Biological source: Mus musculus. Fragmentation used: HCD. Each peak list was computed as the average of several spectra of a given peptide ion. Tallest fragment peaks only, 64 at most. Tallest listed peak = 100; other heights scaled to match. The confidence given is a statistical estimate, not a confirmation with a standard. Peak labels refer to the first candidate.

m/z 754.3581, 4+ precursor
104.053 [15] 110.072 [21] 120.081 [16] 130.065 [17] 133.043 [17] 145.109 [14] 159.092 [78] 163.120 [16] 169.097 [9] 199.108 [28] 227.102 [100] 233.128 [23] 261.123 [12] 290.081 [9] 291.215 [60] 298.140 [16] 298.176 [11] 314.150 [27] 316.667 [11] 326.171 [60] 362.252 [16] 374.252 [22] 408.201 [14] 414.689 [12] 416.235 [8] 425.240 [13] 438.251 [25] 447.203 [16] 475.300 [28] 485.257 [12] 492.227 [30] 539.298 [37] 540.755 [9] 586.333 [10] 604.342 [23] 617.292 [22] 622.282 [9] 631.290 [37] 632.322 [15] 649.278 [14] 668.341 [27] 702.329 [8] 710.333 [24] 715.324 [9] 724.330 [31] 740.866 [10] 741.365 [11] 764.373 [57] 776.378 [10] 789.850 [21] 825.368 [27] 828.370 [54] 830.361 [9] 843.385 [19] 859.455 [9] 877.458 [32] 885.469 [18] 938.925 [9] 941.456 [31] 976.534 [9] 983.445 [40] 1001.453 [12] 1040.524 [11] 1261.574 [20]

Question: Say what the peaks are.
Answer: 291.215 (y1) | 438.251 (y2) | 539.298 (y3) | 668.341 (y4) | 828.370 (y5) | 414.689 (y5(2+)) | 941.456 (y6) | 1040.524 (y7) | 416.235 (b2) | 843.385 (b5) | 1001.453 (b7) | 1261.574 (b9) | 631.290 (b9(2+)) | 724.330 (b10(2+)) | 789.850 (b11(2+)) | 825.368 (b12(2+)) | 374.252 (y2-64) | 475.300 (y3-64) | 604.342 (y4-64) | 764.373 (y5-64) | 877.458 (y6-64) | 976.534 (y7-64) | 485.257 (b3-98) | 632.322 (b4-98) | 316.667 (b4-98(2+)) | 983.445 (b7-18) | 492.227 (b7-18(2+)) | 540.755 (b8-18(2+)) | 622.282 (b9-18(2+)) | 715.324 (b10-18(2+)) | 740.866 (b11-98(2+)) | 776.378 (b12-98(2+)) | 169.097 (int. AP) | 199.108 (int. TP) | 227.102 (int. PE) | 233.128 (int. PY-28) | 261.123 (int. PY) | 290.081 (int. C[Carbamidomethyl]E) | 298.140 (int. APE) | 326.171 (int. PEV) | 425.240 (int. PEVV) | 447.203 (int. PYW) | 649.278 (int. PYWMA) | 104.053 (imm M) | 120.081 (imm F) | 133.043 (imm C(cam)) | 159.092 (imm W) | 145.109 (cleaved tag) | 741.365 (b11-98(2+) iso1)

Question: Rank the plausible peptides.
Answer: [iTRAQ4plex]-RDS[Phospho]FIGTPYWMAPEVVLC[Carbamidomethyl]ETM[Oxidation]K[iTRAQ4plex]
Assignment confidence: probable